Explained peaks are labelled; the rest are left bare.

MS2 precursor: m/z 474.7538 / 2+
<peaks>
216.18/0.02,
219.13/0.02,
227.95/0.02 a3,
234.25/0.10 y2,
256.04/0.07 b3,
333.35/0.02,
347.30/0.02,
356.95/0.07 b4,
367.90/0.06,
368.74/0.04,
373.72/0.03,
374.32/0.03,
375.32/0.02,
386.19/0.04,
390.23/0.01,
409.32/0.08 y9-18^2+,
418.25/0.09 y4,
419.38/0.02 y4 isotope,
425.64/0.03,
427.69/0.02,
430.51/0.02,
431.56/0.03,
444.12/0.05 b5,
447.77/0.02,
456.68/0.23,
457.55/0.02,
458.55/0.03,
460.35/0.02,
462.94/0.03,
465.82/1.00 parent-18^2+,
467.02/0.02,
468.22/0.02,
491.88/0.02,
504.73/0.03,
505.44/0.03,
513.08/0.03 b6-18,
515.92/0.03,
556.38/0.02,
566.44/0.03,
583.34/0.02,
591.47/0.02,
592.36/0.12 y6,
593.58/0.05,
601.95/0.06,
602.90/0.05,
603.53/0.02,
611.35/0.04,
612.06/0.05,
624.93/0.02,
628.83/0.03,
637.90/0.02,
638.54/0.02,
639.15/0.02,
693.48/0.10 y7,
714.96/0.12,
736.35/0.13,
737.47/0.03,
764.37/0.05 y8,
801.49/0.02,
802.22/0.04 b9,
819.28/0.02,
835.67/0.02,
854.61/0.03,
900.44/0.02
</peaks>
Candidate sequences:
#1 [+42.0106]-AAATSSALSK (99%)
Mods: acetylation on the N-terminus
Formula: C39H69N11O16
Monoisotopic mass: 947.4924 Da
Share of listed intensity explained: 52%
Bond coverage: 7 of 9
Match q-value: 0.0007

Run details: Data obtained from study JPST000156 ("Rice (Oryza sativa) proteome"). Species sampled: Oryza sativa. Sample details: material: undifferentiated cultured cells; extract: tryptic digest; fraction: SCX flow-through. Protease used: trypsin. Which instrument and fragmentation? LTQ Orbitrap and CID. Fragments were measured at unit resolution, so match them within 0.5 m/z.